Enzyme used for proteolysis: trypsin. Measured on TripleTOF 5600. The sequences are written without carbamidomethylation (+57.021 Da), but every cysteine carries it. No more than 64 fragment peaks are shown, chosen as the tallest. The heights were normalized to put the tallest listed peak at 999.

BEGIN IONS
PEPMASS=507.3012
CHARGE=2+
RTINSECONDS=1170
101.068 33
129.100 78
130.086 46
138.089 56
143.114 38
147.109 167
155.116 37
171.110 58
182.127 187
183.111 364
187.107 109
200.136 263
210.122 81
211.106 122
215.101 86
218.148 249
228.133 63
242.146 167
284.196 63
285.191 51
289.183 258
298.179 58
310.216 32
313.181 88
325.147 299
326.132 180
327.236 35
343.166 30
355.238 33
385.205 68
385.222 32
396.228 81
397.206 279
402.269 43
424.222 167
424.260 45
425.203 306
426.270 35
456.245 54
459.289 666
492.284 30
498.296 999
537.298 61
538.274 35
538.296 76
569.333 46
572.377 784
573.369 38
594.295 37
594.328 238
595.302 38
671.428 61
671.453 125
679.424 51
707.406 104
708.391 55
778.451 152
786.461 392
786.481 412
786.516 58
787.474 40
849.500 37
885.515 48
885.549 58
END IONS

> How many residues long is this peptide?
It has 10 residues.

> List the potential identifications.
QVDVLGLAAK (very strong)

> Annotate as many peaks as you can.
y1-NH3 at 130.086; internal-VD-CO at 187.107; a2 at 200.136; b2-H2O at 210.122; b2-NH3 at 211.106; internal-VD at 215.101; y2 at 218.148; b2 at 228.133; internal-LGL at 284.196; y3 at 289.183; b3-H2O at 325.147; b3-NH3 at 326.132; b3 at 343.166; internal-DVLG at 385.205; y8-NH3^2+ at 385.222; y4 at 402.269; b4-H2O at 424.222; b4-NH3 at 425.203; y5 at 459.289; p-H2O^2+ at 498.296; b5-H2O at 537.298; b5-NH3 at 538.296; y6 at 572.377; b6-H2O at 594.328; b6-NH3 at 595.302; y7 at 671.453; b7-H2O at 707.406; b7-NH3 at 708.391; b8-H2O at 778.451; y8 at 786.481; y9 at 885.549

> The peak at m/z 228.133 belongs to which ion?
m/z 228.133, ion b2, the first 2 residues (QV), charge 1+.

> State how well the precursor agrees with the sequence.
-3.8 ppm, based on a calculated m/z of 507.3031.

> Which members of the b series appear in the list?
b2 and b3.

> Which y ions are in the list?
y2, y3, y4, y5, y6, y7, y8 and y9.